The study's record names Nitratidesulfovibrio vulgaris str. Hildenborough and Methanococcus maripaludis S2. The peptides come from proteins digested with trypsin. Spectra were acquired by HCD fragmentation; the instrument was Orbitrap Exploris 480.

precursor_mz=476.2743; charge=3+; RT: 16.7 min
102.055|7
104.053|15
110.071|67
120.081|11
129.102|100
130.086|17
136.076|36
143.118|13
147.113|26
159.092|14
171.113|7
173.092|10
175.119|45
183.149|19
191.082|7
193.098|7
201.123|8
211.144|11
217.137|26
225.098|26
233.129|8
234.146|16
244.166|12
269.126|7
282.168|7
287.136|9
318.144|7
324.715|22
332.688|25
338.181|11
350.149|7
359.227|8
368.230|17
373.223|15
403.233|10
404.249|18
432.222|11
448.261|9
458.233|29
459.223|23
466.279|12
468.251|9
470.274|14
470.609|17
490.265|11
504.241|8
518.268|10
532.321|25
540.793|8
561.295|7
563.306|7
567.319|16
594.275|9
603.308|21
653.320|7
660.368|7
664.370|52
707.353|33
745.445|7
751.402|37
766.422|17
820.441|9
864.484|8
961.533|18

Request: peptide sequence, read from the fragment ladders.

Converting the precursor at m/z 476.2743 (3+) to neutral mass gives 1425.801 Da.

Series: y; read from: C-terminus; start: water plus a proton (19.018):
y1 147.113: +128.095 = K
y2 234.146: +87.033 = S
y4 404.249: +170.103 = perhaps A + V, or G + L/I (order unknown)
y5 567.319: +163.070 = Y
y6 664.370: +97.051 = P
y7 751.402: +87.032 = S
y8 864.484: +113.082 = L/I
y9 961.533: +97.049 = P
Gap between the last y ion and the whole peptide (MH+): 465.28 = a gap of unknown composition

b series from the N-terminal end, starting value H+ (1.007):
b2 225.098: +224.091 = perhaps H + S (order unknown)
b3 338.181: +113.083 = L/I
b4 466.279: +128.098 = K

That gives <224.091>LKPLSPY<170.103>SK; these steps do not settle the rest. L stands for leucine or isoleucine, which have the same mass.

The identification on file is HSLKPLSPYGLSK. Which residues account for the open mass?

HS weighs 224.091, for the gap of 224.091.
GL weighs 170.106, for the gap of 170.103.
Total: 1425.798 Da calculated, 1425.801 Da from the precursor.

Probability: 0.99
What each peak is:
147.11  y1
234.15  y2
404.25  y4
567.32  y5
664.37  y6
332.69  y6 2+
751.40  y7
864.48  y8
961.53  y9
225.10  b2
338.18  b3
466.28  b4
282.17  b5 2+
540.79  b10 2+
129.10  y1-H2O
130.09  y1-NH3
448.26  b4-H2O
745.45  b7-H2O
373.22  b7-H2O 2+
470.27  parent-H2O 3+
143.12  GL-CO internal
171.11  GL internal
183.15  PL-CO internal
201.12  SL internal
211.14  PL internal
318.14  PYG internal
110.07  imm. H
136.08  imm. Y
470.61  parent-H2O 3+ isotope